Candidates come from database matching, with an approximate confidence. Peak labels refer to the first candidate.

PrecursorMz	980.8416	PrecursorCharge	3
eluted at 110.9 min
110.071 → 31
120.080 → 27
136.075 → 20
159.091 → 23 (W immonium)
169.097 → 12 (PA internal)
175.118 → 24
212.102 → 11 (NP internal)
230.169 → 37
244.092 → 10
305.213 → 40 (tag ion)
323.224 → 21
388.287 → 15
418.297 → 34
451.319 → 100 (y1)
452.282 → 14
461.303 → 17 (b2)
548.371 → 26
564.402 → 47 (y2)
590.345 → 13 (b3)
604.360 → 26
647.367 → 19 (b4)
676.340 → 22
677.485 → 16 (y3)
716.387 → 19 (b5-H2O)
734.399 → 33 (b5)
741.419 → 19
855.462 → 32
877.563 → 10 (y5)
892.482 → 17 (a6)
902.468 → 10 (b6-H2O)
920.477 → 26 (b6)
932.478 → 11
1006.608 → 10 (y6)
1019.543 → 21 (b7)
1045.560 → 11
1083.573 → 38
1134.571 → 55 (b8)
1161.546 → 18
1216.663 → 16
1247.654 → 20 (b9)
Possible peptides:
- [TMTpro]-GVEGSWVDIC[Carbamidomethyl]NNPAMEAEILK[TMTpro] (firm, 99%)
Molecular formula: C116[13C]14H208N28[15N]4O40S2
Theoretical neutral mass: 2939.5018 Da
Bond coverage: 13 of 20
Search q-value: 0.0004
Protein's organism: Mus musculus
Precursor neutral mass: 2939.503 Da
Order not fixed by the main ion series: G1-V2, C10-M15, A17-E18

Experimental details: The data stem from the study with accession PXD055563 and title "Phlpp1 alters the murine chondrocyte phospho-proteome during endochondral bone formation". Sampled organism(s): Mus musculus. The sample: material: chondrocytes; extract: total protein (unenriched); fraction: 11. Protease used: trypsin. Measured on Orbitrap Fusion Lumos.